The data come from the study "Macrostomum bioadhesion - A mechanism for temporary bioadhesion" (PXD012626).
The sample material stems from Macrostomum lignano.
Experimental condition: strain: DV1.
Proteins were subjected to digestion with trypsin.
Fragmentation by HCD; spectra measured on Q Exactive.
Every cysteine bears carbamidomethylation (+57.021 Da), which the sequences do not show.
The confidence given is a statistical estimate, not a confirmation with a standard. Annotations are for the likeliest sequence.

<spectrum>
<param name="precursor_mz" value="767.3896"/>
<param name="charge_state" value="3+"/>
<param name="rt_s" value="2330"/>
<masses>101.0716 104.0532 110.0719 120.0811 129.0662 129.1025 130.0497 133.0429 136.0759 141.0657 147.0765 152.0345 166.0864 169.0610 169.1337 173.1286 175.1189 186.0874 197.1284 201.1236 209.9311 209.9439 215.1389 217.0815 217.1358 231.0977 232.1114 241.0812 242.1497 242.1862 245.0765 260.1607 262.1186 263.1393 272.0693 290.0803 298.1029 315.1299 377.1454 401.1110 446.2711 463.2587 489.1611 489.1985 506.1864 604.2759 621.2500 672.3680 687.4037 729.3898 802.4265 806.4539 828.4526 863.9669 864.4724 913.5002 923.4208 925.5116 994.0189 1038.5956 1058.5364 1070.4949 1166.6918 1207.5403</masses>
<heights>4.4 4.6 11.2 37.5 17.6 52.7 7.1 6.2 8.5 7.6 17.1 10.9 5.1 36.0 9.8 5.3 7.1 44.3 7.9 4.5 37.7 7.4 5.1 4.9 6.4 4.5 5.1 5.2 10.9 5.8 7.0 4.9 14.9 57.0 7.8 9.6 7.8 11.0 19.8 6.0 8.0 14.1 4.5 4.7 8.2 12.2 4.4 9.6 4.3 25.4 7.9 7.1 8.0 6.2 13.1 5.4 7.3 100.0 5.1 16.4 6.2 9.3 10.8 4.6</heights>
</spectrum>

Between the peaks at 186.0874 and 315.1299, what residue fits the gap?
The step is 129.0425; glutamate (E) has residue mass 129.0426 and matches it.

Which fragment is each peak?
101.0716 imm(Q); 133.0429 imm(C(cam)); 169.0610 b2-NH3; 175.1189 y1; 186.0874 b2; 298.1029 b3-NH3; 315.1299 b3; 446.2711 y4; 463.2587 y9^2; 672.3680 y6; 729.3898 y7; 806.4539 y16^2; 828.4526 y8; 863.9669 y17^2; 913.5002 y18^2; 925.5116 y9; 1038.5956 y10; 1166.6918 y11

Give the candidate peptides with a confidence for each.
GQECVDTGSSIKIPVGPETLGR (almost certain, 99%)

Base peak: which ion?
The peak at m/z 925.5116 is y9: the last 9 residues (PVGPETLGR), charge 1+.